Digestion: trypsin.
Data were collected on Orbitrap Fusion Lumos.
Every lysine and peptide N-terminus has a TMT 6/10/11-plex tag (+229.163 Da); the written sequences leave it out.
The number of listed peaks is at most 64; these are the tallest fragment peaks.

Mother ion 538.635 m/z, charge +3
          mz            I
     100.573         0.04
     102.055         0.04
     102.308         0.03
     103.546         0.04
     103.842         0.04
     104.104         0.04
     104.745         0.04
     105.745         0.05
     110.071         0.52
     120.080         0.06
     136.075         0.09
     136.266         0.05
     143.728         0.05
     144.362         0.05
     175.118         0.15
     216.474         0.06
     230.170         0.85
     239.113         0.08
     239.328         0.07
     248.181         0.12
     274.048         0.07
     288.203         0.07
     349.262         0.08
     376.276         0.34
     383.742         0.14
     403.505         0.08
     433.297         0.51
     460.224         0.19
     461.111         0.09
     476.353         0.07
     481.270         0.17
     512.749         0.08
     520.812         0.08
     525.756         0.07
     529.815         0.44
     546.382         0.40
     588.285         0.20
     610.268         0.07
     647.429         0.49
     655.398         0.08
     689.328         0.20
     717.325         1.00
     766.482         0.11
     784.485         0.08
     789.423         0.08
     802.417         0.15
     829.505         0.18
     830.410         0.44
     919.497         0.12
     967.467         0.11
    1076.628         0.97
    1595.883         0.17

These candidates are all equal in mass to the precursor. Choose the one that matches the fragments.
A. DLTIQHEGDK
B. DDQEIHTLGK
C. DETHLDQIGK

The answer is DDQEIHTLGK, option B. Matched b and y ions stand at 1 for A, 10 for B and 3 for C.

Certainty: firm, 99%
Fragment ions:
mz,ion
376.276,y1 +K
433.297,y2 +G
546.382,y3 +L
647.429,y4 +T
784.485,y5 +H
460.224,b2 +DD
588.285,b3 +Q
717.325,b4 +E
830.410,b5 +I
967.467,b6 +H
766.482,y5-H2O
383.742,y5-H2O²⁺
525.756,b7-H2O²⁺
689.328,a4
802.417,a5
239.113,internal-HT
102.055,imm. E
110.071,imm. H
230.170,tag ion